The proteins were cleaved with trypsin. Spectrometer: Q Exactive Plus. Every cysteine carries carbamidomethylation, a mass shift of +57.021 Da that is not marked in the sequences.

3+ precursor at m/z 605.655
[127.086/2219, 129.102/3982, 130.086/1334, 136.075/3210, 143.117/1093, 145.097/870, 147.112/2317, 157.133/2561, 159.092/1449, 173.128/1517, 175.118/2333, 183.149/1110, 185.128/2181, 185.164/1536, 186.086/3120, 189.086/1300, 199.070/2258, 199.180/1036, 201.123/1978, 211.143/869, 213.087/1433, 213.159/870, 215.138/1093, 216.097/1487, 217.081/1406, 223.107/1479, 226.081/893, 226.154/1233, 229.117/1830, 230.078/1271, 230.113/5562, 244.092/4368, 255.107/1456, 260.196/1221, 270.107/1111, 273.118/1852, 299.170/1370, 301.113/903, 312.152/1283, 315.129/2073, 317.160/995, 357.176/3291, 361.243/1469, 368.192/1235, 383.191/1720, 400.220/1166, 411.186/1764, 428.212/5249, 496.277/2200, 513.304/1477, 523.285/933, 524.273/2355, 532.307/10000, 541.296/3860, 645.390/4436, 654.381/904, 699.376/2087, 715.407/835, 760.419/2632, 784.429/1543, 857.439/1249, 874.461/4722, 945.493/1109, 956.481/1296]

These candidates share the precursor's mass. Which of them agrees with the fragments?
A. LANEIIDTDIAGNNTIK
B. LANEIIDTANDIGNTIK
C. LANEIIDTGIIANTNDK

B, LANEIIDTANDIGNTIK. Matched b and y ions by option: 9 for A, 13 for B and 7 for C.

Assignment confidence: 99%
Ions assigned:
ion	m/z
y1	147.112
y2	260.196
y3	361.243
y5	532.307
y6	645.390
y7	760.419
y8	874.461
y9	945.493
b2	185.128
b3	299.170
b4	428.212
b5	541.296
b6	654.381
y1-H2O	129.102
y1-NH3	130.086
y8-NH3	857.439
b4-NH3	411.186
b5-H2O	523.285
b5-NH3	524.273
a2	157.133
a4	400.220
a5	513.304
internal GNT-H2O	255.107
internal GNT	273.118
internal AND	301.113
internal ANE	315.129
internal NEI	357.176